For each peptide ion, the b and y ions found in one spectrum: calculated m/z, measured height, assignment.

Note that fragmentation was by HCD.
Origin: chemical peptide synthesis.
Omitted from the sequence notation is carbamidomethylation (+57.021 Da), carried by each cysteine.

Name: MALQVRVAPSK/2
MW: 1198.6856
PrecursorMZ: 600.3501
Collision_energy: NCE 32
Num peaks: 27
147.11 38 y1
203.08 65 b2
234.14 19 y2
316.17 17 b3
331.20 88 y3
350.20 6 b6^2
399.74 6 b7^2
402.23 14 y4
435.25 5 b8^2
442.77 10 y8^2
444.23 9 b4
483.78 2 b9^2
499.31 57 y9^2
501.30 4 y5
527.30 1 b10^2
534.83 40 y10^2
543.30 3 b5
657.40 20 y6
699.40 15 b6
756.47 39 y7
798.47 14 b7
869.50 100 b8
884.53 57 y8
966.56 2 b9
997.62 45 y9
1053.59 22 b10
1068.65 23 y10

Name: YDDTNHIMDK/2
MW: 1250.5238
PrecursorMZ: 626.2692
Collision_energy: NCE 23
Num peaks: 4
487.22 100 y8^2
544.74 67 y9^2
973.44 67 y8
1105.43 33 b9

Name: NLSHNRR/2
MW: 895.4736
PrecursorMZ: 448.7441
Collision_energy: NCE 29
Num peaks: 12
175.12 100 y1
228.13 48 b2
291.66 25 y4^2
315.17 9 b3
331.22 3 y2
335.18 59 y5^2
391.72 34 y6^2
445.26 13 y3
452.23 10 b4
582.32 16 y4
669.35 33 y5
722.37 48 b6

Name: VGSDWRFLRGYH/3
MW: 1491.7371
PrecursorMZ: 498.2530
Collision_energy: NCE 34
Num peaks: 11
156.08 12 y1
157.10 6 b2
244.13 2 b3
376.16 2 y3
559.30 8 b9^2
567.80 57 y8^2
625.31 2 y9^2
668.83 12 y10^2
669.34 12 b11^2
697.34 100 y11^2
792.42 3 y6

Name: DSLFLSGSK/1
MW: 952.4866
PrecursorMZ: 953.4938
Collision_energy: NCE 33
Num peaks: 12
147.11 14 y1
203.07 7 b2
234.14 14 y2
291.17 36 y3
316.15 86 b3
378.20 100 y4
463.22 54 b4
491.28 61 y5
576.30 12 b5
638.35 40 y6
751.43 12 y7
838.47 19 y8

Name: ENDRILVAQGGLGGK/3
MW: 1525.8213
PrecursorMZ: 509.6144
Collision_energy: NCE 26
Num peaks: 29
147.11 3 y1
204.13 4 y2
244.09 1 b2
261.16 14 y3
308.67 10 y7^2
314.66 4 b5^2
344.19 12 y8^2
371.20 15 b6^2
374.24 4 y4
393.73 4 y9^2
420.73 13 b7^2
431.26 12 y5
456.25 6 b8^2
488.28 100 y6
515.22 5 b4
520.28 1 b9^2
548.79 2 b10^2
584.86 2 y12^2
616.34 49 y7
628.30 24 b5
642.38 8 y13^2
687.38 89 y8
690.87 1 b14^2
699.40 4 y14^2
741.39 60 b6
786.45 30 y9
840.46 38 b7
899.53 2 y10
911.49 17 b8

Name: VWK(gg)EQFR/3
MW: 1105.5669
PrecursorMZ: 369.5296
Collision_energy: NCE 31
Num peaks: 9
175.12 45 y1
286.15 6 b2
290.15 27 y4^2
322.19 32 y2
411.22 4 y5^2
450.25 43 y3
466.73 3 b6^2
579.29 100 y4
821.43 17 y5

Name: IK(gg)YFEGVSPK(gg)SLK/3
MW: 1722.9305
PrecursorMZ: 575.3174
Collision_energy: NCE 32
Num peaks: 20
147.11 12 y1
260.20 5 y2
343.71 42 y5^2
347.23 12 y3
356.23 7 b2
387.23 26 y6^2
398.21 3 b5^2
519.29 7 b3
589.37 19 y4
666.36 9 b4
686.42 100 y5
689.36 3 b10^2
773.45 85 y6
795.40 8 b5
852.43 60 b6
872.52 8 y7
929.54 20 y8
951.49 12 b7
1058.58 6 y9
1205.65 4 y10

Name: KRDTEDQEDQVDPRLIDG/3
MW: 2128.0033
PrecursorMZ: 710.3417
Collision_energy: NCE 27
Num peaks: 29
191.07 8 y2
304.15 1 y3
335.70 3 y6^2
373.18 9 b6^2
400.23 2 b3
437.21 7 b7^2
501.73 17 b8^2
506.77 2 y9^2
559.24 38 b9^2
573.34 2 y5
623.27 34 b10^2
630.32 4 b5
670.39 100 y6
672.80 25 b11^2
692.84 2 y12^2
730.32 67 b12^2
745.35 15 b6
785.42 22 y7
856.90 2 b14^2
873.41 6 b7
884.48 13 y8
913.44 5 b15^2
969.98 7 b16^2
1002.45 5 b8
1012.54 7 y9
1117.48 6 b9
1127.57 8 y10
1245.53 2 b10
1256.61 1 y11

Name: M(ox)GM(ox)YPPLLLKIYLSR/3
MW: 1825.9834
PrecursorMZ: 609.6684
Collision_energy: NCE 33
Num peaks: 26
175.12 4 y1
205.06 13 b2
262.15 2 y2
352.10 16 b3
375.24 5 y3
390.24 7 y6^2
446.78 3 y7^2
503.33 3 y8^2
515.16 4 b4
538.30 20 y4
559.87 1 y9^2
608.39 23 y10^2
612.22 3 b5
651.38 32 y5
656.92 100 y11^2
738.45 19 y12^2
779.48 22 y6
811.97 2 y13^2
822.35 5 b7
840.48 3 y14^2
892.56 13 y7
935.44 3 b8
1005.65 7 y8
1118.73 3 y9
1215.78 12 y10
1312.84 5 y11

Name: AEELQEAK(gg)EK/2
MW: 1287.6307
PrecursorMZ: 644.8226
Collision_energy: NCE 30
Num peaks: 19
147.11 10 y1
201.09 100 b2
276.16 15 y2
330.13 98 b3
423.72 4 y6^2
443.21 28 b4
480.26 8 y7^2
518.29 31 y3
544.78 10 y8^2
571.27 11 b5
589.33 56 y4
609.30 5 y9^2
718.37 91 y5
771.35 4 b7
846.43 97 y6
959.52 63 y7
1013.49 3 b8
1088.56 46 y8
1142.53 3 b9

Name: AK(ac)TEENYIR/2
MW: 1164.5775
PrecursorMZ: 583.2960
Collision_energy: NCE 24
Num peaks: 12
175.12 5 y1
242.15 46 b2
288.20 4 y2
343.20 10 b3
451.27 3 y3
472.24 1 b4
547.78 13 y8^2
565.31 8 y4
694.35 10 y5
823.39 21 y6
878.39 1 b7
924.44 100 y7